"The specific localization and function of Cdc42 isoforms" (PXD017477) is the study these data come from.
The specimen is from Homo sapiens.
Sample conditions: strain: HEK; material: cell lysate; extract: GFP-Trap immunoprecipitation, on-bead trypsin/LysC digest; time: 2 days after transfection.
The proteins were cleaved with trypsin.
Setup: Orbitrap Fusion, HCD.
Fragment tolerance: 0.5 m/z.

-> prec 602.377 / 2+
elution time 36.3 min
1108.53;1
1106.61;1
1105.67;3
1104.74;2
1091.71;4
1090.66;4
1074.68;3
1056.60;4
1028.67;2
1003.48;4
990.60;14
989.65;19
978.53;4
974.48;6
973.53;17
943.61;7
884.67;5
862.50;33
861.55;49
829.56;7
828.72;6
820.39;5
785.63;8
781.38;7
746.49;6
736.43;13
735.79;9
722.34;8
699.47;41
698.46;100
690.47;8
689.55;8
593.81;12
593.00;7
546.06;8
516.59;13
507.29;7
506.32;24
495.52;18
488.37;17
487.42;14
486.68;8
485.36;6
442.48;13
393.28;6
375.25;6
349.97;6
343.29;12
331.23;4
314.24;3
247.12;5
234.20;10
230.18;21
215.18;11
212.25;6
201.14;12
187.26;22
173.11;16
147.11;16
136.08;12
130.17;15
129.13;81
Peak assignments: 375.25 is y3+ +ISR, 488.37 is y4+ +L, 698.46 is y6+ +PL, 861.55 is y7+ +Y, 989.65 is y8+ +K, 495.52 is y8++, 1090.66 is y9+ +T, 546.06 is y9++, 215.18 is b2+ +IT, 343.29 is b3+ +K, 506.32 is b4+ +Y, 829.56 is b7+ +PLL, 187.26 is a2+, 136.08 is Imm-Y, 507.29 is b4+ iso1, 699.47 is y6+ iso1, 862.50 is y7+ iso1, 990.60 is y8+ iso1, 1091.71 is y9+ iso1
Potential peptides:
1. ITKYPLLISR - 0.99
Modified residues: none | Calculated monoisotopic mass: 1202.7387 Da | Cleavages seen: 6 of 9 | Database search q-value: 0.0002 | From protein: Rho guanine nucleotide exchange factor 2 (ARHGEF2, Q92974) | Protein's organism: Homo sapiens